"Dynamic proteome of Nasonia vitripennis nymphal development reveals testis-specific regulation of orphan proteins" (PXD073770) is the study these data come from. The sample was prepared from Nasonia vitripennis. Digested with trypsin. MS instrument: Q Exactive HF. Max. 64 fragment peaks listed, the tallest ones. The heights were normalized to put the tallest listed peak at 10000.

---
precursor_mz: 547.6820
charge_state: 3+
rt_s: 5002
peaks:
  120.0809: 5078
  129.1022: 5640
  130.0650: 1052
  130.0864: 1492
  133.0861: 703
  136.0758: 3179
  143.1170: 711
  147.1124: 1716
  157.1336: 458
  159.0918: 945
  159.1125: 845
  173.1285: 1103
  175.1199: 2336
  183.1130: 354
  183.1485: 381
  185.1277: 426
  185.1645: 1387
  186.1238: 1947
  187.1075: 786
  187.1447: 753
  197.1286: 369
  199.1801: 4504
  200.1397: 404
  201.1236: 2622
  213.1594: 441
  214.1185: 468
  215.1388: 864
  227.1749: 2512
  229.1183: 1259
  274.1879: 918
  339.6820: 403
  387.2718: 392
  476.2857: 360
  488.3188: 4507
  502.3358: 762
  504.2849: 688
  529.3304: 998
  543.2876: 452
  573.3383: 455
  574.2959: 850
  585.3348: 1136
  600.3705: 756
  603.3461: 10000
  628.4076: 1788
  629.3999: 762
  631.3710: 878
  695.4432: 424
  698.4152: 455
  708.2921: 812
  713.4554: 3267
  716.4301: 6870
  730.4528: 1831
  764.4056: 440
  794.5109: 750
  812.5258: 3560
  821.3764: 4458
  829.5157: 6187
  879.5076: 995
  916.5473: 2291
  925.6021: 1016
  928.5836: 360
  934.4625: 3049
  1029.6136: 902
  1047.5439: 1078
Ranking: {"ALKLSSLVLLDTLVR": "confident, 99%"}
Modifications: none
Chemical formula: C75H137N19O21
Explained intensity: 40%
Bonds covered: 10 of 14
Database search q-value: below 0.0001
From protein: TATA-binding protein interacting (TIP20) domain-containing protein (A0A7M7G789)
Species: Nasonia vitripennis
Precursor neutral mass: 1640.024 Da
Residues the ladder does not order: A1-L2, K3-S6
Fragment ions: {"a2": 157.13, "y1": 175.12, "b2": 185.13, "y2": 274.19, "y3": 387.27, "y4": 488.32, "y5-H2O": 585.33, "b6": 600.37, "y5": 603.35, "b7-H2O": 695.44, "y6-H2O": 698.42, "b7": 713.46, "y6": 716.43, "b8-H2O": 794.51, "b8": 812.53, "y7": 829.52, "b9": 925.60, "y8": 928.58}